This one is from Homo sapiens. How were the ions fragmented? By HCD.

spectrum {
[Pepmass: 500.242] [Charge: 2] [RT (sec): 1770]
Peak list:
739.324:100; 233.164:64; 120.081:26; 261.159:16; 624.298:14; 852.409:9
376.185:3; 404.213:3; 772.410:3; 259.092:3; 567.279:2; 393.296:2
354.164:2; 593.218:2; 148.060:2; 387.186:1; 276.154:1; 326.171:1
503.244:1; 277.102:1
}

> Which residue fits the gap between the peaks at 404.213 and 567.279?
The match is tyrosine (Y): gap 163.066, residue mass 163.063.

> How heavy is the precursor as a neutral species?
From (m/z − 1.00728) × 2 we get 998.469 Da.

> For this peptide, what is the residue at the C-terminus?
The residue is lysine (K).

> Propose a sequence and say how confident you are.
1) FIN[Deamidated]GYQEK (firm)

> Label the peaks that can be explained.
276.15: y2, 404.21: y3, 567.28: y4, 624.30: y5, 739.32: y6, 852.41: y7, 261.16: b2, 376.19: b3, 387.19: y3-NH3, 233.16: a2, 120.08: immonium F